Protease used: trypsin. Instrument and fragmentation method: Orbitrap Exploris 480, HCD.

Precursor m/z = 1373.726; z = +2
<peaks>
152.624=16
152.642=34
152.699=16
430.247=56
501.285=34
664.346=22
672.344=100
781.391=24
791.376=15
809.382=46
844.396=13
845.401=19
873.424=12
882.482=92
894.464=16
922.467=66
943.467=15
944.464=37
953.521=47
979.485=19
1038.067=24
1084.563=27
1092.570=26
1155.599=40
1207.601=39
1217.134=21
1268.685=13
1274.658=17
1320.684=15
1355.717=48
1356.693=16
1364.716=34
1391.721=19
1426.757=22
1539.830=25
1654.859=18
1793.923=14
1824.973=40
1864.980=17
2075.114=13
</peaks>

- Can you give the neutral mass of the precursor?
  Result 2745.437 Da; calc: (m/z − 1.00728) × 2.

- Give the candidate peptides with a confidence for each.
  VVDEQTHLGLDLASLAMAPIPAANSGR
Confidence: 0.99

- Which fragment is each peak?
  672.344 (y7), 781.391 (a7), 791.376 (b7-18), 809.382 (b7), 882.482 (y9), 922.467 (b8), 953.521 (y10), 979.485 (b9), 1038.067 (y21^2), 1084.563 (y11), 1092.570 (b10), 1155.599 (y12), 1207.601 (b11), 1217.134 (y24^2), 1268.685 (y13), 1274.658 (y25^2), 1320.684 (b12), 1355.717 (y14), 1364.716 (prec-18^2), 1391.721 (b13), 1426.757 (y15), 1539.830 (y16), 1654.859 (y17), 1793.923 (b17), 1824.973 (y19), 2075.114 (b20)

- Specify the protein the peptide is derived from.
  Peptidase, M23/M37 family (DVU_1851, Q72AY9, Nitratidesulfovibrio vulgaris), residues 319 to 345.

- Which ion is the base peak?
  The signal at m/z 672.344 is annotated y7: the last 7 residues (PAANSGR), charge 1+.